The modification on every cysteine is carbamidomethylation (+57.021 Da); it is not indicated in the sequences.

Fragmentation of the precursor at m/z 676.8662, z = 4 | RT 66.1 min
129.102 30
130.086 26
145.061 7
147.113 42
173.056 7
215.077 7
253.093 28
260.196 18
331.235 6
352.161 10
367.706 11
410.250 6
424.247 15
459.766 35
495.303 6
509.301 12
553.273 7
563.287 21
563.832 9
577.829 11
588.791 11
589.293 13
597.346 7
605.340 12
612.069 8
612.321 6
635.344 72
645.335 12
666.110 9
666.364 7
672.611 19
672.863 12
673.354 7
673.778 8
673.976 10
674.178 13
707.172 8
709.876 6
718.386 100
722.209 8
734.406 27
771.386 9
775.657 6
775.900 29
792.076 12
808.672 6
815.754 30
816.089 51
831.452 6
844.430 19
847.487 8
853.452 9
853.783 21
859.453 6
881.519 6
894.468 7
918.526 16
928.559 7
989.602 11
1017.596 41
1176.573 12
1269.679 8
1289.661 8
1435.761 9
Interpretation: (+43.01)-GNLIRHLAVHDPESGHQERALALK
Estimated probability: 0.90
Molecular formula: C116H190N40O35
Precursor mass error: +1.5 ppm
Share of listed intensity explained: 79%
Protein match: Transcriptional repressor CTCFL-like (LOC113503682, A0A7E5WLA4)
Location: 489-512
Measured neutral mass: 2703.436 Da
Fragment ions:
y1-H2O 129.10
y1-NH3 130.09
int. SG 145.06
y1 147.11
b2 215.08
int. HD 253.09
y2 260.20
y3 331.24
int. VHD 352.16
b6²⁺ 367.71
b7²⁺ 424.25
b8²⁺ 459.77
b9²⁺ 509.30
y15³⁺ 563.29
b10²⁺ 577.83
b5 597.35
y11²⁺ 605.34
b11²⁺ 635.34
p-NH3⁴⁺ 672.61
p-NH3⁴⁺+i 672.86
y13-NH3²⁺ 709.88
y13²⁺ 718.39
b6 734.41
y14²⁺ 775.90
b21³⁺ 792.08
b22³⁺ 815.75
b22³⁺+i 816.09
y15²⁺ 844.43
b7 847.49
b23³⁺ 853.45
b23³⁺+i 853.78
b8 918.53
y8 928.56
a9 989.60
b9 1017.60
b11 1269.68
y13 1435.76

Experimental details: The specimen is from Trichoplusia ni. The protein sample was treated with trypsin for digestion. Setup: Orbitrap Exploris 480, HCD.